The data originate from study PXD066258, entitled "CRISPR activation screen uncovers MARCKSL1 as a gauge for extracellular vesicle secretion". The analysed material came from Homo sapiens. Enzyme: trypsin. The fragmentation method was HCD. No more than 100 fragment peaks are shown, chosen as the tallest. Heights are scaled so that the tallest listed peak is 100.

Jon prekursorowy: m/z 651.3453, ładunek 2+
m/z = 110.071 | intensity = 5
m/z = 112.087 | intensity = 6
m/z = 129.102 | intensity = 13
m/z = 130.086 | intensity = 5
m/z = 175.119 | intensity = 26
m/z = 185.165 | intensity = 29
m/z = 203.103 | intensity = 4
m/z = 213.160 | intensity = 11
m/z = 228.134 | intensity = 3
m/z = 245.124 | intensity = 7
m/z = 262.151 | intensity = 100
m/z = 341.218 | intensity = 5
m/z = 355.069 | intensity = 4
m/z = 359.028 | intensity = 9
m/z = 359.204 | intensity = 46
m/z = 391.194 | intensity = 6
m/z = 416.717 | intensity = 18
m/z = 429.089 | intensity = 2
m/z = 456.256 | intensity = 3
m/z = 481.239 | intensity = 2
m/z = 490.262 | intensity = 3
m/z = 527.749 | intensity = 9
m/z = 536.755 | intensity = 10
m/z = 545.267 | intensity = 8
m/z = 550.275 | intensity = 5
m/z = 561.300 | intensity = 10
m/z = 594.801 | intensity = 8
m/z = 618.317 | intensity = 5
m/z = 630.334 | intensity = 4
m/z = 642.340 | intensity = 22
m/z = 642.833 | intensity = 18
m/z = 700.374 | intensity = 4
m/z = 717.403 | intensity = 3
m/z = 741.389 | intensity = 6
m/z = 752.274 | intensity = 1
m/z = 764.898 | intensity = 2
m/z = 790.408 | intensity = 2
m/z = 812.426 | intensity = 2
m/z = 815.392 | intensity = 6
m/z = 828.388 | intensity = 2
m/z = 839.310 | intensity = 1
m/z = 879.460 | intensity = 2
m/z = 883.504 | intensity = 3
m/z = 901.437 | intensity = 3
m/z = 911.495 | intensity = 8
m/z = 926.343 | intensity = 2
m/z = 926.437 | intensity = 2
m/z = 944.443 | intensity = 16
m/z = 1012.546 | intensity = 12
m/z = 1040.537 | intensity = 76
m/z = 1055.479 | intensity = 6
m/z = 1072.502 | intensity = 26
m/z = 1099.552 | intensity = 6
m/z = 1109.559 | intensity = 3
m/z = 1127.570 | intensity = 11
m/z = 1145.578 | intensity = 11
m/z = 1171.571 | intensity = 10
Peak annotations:
- y1+ +R, 175.119
- y2+ +S, 262.151
- y3+ +E, 391.194
- y4+ +V, 490.262
- y5+ +A, 561.300
- y6+ +R, 717.403
- y6++, 359.204
- y7++ +D, 416.717
- y8++ +E, 481.239
- y9++ +Q, 545.267
- y10++ +V, 594.801
- b2+ +IV, 213.160
- b3+ +Q, 341.218
- b6+ +EDR, 741.389
- b7+ +A, 812.426
- b8+ +V, 911.495
- b8++, 456.256
- b9+ +E, 1040.537
- b10+ +S, 1127.570
- y2-NH3+, 245.124
- y6-NH3+, 700.374
- y8-NH3+, 944.443
- y9-NH3+, 1072.502
- y9-NH3++, 536.755
- y10-NH3+, 1171.571
- b10-H2O+, 1109.559
- a2+, 185.165
- a8+, 883.504
- a9+, 1012.546
- precursor-H2O++, 642.340
- precursor-NH3++, 642.833
- internal-VQ, 228.134
- immonium R-NH3, 112.087
What it could be: {"IVQEDRAVESR": "99%"}
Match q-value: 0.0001; Protein: Cytoplasmic dynein 1 heavy chain 1 (DYNC1H1, Q14204); Organism: Homo sapiens; Stretches of unproven order: none